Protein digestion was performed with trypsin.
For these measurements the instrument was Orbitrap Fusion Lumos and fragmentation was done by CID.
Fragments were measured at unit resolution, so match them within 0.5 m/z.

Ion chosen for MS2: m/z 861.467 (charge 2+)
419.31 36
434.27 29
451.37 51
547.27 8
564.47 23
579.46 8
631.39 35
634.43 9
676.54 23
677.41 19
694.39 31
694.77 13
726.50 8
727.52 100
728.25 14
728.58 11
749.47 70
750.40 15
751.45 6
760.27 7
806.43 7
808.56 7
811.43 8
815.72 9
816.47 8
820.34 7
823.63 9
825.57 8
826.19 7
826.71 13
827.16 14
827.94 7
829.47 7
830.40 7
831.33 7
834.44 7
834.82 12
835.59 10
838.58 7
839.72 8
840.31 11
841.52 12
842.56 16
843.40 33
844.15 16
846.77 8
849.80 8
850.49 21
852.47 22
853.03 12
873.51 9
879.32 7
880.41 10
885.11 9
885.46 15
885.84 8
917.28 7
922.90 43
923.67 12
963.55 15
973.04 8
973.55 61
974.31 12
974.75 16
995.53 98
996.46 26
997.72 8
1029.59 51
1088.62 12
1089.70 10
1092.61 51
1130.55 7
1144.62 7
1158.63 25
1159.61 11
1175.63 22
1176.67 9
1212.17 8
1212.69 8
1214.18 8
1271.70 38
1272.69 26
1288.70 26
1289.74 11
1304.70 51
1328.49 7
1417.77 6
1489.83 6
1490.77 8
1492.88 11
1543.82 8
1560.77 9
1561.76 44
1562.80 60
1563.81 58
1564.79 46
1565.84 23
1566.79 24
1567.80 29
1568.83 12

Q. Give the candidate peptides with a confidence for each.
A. [TMTpro]-ELSDMDYLK[TMTpro] (high, 99%)

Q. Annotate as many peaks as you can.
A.
ion	m/z
y3+	727.52
b6+	995.53
b4+	749.47
y5+	973.55
y1+	451.37
b8+	1271.70
b1+	434.27
b6+ M+1	996.46
b8+ M+1	1272.69
y8+	1288.70
b7+ or y7-NH3+	1158.63
y2+	564.47
y7+	1175.63
y4+	842.56
b4+ M+1	750.40
y6+	1088.62
y8+ M+1	1289.74
y6+ M+1	1089.70
b5+	880.41
y7+ M+1	1176.67
b3+	634.43
b2+	547.27
y4-NH3+	825.57
y7-H2O++	579.46
a7+	1130.55

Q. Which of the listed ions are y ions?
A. y1, y2, y3, y4, y5, y6, y7 and y8.